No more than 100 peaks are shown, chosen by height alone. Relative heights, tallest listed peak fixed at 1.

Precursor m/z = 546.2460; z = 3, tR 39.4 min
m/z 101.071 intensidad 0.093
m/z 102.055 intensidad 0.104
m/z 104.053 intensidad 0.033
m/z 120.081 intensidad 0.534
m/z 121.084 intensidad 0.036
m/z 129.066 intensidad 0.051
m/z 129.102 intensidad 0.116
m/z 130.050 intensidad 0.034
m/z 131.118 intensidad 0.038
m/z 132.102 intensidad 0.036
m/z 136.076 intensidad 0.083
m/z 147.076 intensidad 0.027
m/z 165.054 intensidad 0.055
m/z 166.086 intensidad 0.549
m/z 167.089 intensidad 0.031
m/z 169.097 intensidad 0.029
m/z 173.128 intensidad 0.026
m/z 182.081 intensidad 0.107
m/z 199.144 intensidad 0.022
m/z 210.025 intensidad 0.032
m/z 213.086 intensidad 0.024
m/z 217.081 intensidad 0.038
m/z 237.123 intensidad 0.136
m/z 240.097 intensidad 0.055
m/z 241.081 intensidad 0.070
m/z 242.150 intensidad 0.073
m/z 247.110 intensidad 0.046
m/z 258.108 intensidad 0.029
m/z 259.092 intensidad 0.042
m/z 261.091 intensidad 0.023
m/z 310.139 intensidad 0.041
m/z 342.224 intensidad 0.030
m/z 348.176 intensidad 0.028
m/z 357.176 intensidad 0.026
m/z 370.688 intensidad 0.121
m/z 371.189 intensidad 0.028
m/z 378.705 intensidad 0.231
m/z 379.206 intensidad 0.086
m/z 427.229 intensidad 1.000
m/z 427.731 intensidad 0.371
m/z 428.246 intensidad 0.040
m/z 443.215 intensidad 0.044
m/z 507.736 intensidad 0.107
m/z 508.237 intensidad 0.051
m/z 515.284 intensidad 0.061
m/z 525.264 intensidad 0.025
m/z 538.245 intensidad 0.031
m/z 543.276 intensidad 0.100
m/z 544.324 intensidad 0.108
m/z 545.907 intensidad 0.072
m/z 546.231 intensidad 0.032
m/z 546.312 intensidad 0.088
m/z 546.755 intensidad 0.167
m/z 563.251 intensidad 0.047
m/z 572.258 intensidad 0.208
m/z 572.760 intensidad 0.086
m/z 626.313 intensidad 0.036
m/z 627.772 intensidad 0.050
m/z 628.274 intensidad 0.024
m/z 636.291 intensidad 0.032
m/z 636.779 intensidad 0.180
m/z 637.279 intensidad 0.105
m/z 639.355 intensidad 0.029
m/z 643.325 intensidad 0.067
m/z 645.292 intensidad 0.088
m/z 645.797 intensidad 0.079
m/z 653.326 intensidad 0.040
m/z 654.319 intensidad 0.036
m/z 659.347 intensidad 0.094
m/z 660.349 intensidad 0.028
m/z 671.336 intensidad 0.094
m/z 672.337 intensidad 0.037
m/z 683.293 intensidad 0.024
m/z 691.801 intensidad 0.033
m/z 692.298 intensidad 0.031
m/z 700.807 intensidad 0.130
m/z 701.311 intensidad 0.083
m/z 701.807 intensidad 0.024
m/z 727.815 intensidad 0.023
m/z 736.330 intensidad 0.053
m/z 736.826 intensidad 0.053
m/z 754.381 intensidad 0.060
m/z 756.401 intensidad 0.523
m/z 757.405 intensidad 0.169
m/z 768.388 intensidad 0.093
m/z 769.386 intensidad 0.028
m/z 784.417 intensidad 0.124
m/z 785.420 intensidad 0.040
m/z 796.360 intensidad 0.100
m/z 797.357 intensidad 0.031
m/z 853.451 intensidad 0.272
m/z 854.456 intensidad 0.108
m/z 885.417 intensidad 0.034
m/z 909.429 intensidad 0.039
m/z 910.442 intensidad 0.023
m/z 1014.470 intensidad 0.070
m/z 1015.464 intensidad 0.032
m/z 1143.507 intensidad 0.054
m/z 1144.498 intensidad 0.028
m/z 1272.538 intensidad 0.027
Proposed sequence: GKRPAEDMEEEQAF (99%)
Molecular formula: C68H105N19O26S
Error: -2.3 ppm
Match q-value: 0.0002
Protein match: Heterogeneous nuclear ribonucleoprotein K (HNRNPK, P61978)
Protein's organism: Homo sapiens
Precursor neutral mass: 1635.716 Da
Order not fixed by the main ion series: G1-R3, P4-E6
Labelled peaks: 101.07 [immonium Q]; 102.06 [immonium E]; 104.05 [immonium M]; 120.08 [immonium F]; 121.08 [immonium F iso1]; 166.09 [y1+]; 167.09 [y1+ iso1]; 169.10 [b2-NH3+]; 237.12 [y2+]; 342.22 [b3+]; 443.22 [b8++]; 507.74 [b9++]; 508.24 [b9++ iso1]; 563.25 [b10-H2O++]; 572.26 [b10++]; 572.76 [b10++ iso1]; 627.77 [b11-H2O++]; 628.27 [b11-H2O++ iso1]; 636.78 [b11++]; 637.28 [b11++ iso1]; 639.36 [b6+]; 691.80 [b12-H2O++]; 692.30 [b12-H2O++ iso1]; 700.81 [b12++]; 701.31 [b12++ iso1]; 701.81 [b12++ iso2]; 727.82 [b13-NH3++]; 736.33 [b13++]; 736.83 [b13++ iso1]; 754.38 [b7+]; 885.42 [b8+]; 1014.47 [b9+]; 1015.46 [b9+ iso1]; 1143.51 [b10+]; 1272.54 [b11+]

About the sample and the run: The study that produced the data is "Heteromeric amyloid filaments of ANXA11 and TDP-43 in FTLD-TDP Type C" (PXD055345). Sampled organism(s): Homo sapiens. Sample conditions: material: prefrontal cortex, sarkosyl-insoluble filament extract; clinical group: FTLD-TDP type C; extract: sarkosyl-insoluble, chymotrypsin digest; fraction: 1. Protein digestion was performed with chymotrypsin. Instrument: Q Exactive Plus; fragmentation: HCD.